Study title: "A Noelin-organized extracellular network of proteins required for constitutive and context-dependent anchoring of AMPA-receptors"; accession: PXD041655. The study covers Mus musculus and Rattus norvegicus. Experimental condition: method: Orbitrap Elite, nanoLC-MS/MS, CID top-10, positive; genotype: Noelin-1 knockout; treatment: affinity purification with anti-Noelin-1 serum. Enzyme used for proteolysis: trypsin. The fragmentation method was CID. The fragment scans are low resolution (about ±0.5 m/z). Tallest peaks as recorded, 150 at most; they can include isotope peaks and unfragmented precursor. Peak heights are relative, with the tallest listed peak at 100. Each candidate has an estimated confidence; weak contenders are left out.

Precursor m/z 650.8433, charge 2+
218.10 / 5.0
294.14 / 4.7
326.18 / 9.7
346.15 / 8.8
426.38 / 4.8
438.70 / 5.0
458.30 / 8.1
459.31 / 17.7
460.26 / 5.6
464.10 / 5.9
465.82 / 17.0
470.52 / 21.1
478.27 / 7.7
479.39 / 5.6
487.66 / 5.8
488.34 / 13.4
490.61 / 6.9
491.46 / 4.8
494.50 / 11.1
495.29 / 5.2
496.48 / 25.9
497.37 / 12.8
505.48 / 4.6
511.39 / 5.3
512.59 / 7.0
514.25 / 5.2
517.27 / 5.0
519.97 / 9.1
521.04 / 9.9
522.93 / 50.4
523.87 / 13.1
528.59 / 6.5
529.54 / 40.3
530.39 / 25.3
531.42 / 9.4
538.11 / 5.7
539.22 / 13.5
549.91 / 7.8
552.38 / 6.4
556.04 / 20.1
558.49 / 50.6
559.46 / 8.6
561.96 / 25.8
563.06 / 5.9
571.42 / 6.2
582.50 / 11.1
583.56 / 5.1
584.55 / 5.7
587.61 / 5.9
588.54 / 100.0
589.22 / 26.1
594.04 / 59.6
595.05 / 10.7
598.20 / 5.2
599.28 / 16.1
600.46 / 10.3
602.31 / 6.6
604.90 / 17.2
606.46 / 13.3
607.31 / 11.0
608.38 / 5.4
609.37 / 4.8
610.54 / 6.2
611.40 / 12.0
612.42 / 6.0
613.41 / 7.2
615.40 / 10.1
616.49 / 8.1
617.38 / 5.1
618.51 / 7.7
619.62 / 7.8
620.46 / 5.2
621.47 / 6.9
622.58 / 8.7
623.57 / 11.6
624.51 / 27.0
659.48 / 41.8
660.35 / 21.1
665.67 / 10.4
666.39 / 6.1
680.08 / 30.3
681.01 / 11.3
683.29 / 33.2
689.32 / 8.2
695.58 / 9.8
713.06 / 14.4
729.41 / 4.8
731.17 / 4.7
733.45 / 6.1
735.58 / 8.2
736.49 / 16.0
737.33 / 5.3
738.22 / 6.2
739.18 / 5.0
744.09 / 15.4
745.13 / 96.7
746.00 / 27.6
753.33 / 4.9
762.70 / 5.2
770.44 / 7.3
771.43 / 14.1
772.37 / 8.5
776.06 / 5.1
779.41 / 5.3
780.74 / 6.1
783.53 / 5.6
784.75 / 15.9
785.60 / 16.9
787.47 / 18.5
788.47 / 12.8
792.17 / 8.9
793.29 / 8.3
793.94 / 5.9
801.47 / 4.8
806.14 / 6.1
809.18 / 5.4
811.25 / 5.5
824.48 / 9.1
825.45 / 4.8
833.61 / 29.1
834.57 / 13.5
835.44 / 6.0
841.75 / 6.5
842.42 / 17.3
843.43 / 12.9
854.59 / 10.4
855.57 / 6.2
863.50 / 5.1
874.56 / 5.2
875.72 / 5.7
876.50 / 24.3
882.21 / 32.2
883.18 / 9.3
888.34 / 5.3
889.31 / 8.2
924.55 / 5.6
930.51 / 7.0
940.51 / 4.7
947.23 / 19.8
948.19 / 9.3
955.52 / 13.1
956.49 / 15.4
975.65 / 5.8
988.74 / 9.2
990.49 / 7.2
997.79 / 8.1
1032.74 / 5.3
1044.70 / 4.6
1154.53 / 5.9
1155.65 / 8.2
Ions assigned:
ion	m/z
y2 +AK	218.10
y3 +Q	346.15
y4 +L	459.31
y5 +A	530.39
y6 +E	659.48
y7 +Q	787.47
y9 2+ +ST	488.34
b3 +[-17.0265]-QLT	326.18
b5 +ST	514.25
b7 +QE	771.43
b8 +A	842.42
b9 +L	955.52
b11 +QA	1154.53
y7-NH3	770.44
b7-H2O	753.33
b8-H2O	824.48
y4 13C	460.26
y5 13C	531.42
y6 13C	660.35
b7 13C	772.37
Top hit: [-17.0265]-QLTSTQEALQAK
Match confidence: 0.99
Molecular formula: C55H93N15O21
Calculated monoisotopic mass: 1299.6670 Da
Mass error: +3.8 ppm
Share of listed intensity explained: 14%
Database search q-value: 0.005
Residues the ladder does not order: Q1-T3, S4-T5